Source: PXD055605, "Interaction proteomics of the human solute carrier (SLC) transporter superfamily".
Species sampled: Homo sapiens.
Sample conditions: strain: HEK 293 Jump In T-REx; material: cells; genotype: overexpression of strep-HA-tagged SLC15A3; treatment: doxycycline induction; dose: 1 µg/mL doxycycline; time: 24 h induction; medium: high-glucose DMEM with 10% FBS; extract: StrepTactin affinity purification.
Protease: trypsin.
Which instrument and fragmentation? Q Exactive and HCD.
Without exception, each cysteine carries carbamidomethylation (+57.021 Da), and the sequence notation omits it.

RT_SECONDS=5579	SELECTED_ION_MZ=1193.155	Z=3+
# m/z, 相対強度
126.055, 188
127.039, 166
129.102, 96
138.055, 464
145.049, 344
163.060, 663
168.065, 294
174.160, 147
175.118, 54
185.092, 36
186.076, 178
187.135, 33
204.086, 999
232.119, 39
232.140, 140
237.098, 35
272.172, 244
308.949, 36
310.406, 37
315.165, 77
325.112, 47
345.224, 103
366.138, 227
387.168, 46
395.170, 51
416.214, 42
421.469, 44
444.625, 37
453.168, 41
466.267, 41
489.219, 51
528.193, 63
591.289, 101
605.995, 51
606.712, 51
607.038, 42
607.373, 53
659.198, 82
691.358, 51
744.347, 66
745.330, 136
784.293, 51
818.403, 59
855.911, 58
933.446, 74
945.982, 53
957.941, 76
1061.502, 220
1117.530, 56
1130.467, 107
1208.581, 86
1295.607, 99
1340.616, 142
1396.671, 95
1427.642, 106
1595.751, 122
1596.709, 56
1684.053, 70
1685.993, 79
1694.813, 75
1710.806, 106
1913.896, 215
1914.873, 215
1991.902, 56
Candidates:
#1 SN[+1864.6342]LTSFGADQVMDLGR as its M+2 isotope, 90%
Modified residues: an N-glycan of composition HexNAc2Hex9 on N2; Calculated mass: 3574.4384 Da; Matched intensity: 46%; Species: Homo sapiens; Order not shown by the fragments: S1-L3, G7-A8, D9-V11, M12-D13
What each peak is:
| m/z | ion |
|---|---|
| 138.055 | oxonium HexNAc fragment |
| 168.065 | oxonium HexNAc-2H2O |
| 175.118 | y1 |
| 186.076 | oxonium HexNAc-H2O |
| 204.086 | oxonium HexNAc |
| 232.140 | y2 |
| 315.165 | b3 |
| 345.224 | y3 |
| 366.138 | oxonium HexHexNAc |
| 416.214 | b4 |
| 528.193 | oxonium Hex2HexNAc |
| 591.289 | y5 |
| 855.911 | Y0 2+ |
| 933.446 | y8 |
| 1061.502 | y10 |
| 1208.581 | y11 |
| 1295.607 | y12 |
| 1396.671 | y13 |
| 1710.806 | Y0 |
| 1913.896 | Y1 |